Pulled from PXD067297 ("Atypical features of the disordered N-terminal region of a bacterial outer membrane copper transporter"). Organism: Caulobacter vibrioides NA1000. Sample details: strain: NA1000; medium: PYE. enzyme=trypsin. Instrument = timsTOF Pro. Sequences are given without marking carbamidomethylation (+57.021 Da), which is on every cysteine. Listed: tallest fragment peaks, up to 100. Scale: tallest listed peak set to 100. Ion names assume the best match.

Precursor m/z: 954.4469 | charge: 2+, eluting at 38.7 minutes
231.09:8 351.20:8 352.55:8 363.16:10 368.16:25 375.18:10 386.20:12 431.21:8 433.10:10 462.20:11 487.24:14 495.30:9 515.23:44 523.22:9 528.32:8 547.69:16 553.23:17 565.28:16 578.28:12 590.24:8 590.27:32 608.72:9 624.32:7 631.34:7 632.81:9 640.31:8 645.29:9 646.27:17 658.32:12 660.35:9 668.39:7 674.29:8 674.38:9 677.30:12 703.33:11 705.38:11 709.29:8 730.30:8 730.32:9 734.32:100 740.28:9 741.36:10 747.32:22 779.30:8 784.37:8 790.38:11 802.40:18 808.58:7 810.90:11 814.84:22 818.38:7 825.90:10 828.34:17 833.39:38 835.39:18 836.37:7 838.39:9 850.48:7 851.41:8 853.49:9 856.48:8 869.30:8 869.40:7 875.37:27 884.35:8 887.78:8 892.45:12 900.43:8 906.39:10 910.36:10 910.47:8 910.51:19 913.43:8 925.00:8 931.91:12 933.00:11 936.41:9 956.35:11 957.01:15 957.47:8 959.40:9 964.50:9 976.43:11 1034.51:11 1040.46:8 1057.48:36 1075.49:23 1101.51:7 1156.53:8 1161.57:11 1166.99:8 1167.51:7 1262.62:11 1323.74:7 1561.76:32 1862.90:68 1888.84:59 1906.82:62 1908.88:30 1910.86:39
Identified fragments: 590.27 = y5+; 677.30 = y6+; 734.32 = y7+; 833.39 = y8+; 1161.57 = y11+; 1262.62 = y12+; 368.16 = b4+; 515.23 = b5+; 646.27 = b6+; 747.32 = b7+; 875.37 = b8+; 976.43 = b9+; 1075.49 = b10+; 825.90 = y16-H2O++; 959.40 = b9-NH3+; 1057.48 = b10-H2O+; 1156.53 = b11-H2O+; 462.20 = internal-MTQT
Candidates: {"(-17.03)-QQGAFMTQTVVGSPASCR": "very likely, 90%"}
Modified residues: cyclisation to pyroglutamate on the N-terminus
Elemental formula: C79H126N24O27S2
Monoisotopic mass: 1906.8666 Da
Mass error: +6.6 ppm
Share of listed intensity explained: 30%
Taxon: Caulobacter vibrioides
Precursor neutral mass: 1906.879 Da
Order not fixed by the main ion series: Q1-A4, P14-R18